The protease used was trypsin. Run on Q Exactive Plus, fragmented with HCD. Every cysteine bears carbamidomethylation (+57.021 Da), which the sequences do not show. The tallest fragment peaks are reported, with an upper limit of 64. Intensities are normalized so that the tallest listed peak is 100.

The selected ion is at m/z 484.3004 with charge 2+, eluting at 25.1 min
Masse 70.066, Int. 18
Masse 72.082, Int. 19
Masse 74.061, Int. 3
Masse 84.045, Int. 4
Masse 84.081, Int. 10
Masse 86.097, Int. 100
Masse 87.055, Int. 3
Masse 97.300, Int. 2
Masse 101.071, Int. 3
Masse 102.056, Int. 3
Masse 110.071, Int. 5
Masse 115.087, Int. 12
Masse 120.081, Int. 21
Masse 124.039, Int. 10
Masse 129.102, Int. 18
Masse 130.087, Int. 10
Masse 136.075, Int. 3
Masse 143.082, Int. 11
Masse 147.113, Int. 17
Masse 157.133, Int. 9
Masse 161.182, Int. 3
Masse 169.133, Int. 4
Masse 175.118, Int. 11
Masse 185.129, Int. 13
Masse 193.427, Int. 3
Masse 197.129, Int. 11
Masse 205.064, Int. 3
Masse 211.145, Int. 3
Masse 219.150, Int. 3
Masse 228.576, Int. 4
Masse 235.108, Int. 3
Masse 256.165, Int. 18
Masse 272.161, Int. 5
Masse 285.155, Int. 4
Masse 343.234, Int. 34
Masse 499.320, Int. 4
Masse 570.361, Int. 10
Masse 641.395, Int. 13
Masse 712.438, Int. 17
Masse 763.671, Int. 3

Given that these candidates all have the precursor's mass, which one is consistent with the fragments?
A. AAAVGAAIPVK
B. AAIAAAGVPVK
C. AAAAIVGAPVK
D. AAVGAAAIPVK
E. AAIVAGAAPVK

Pick B, AAIAAAGVPVK. The b and y ions that match come to 3 for A, 8 for B, 5 for C, 3 for D and 5 for E.

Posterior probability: 99%
Assignments: immonium P at 70.066, immonium V at 72.082, immonium K-NH3 at 84.081, immonium L/I at 86.097, a2 at 115.087, y1-H2O at 129.102, y1-NH3 at 130.087, b2 at 143.082, y1 at 147.113, int(AI-CO) at 157.133, int(VP-CO) at 169.133, int(AI) at 185.129, int(VP) at 197.129, b3 at 256.165, y3 at 343.234, y5 at 499.320, y6 at 570.361, y7 at 641.395, y8 at 712.438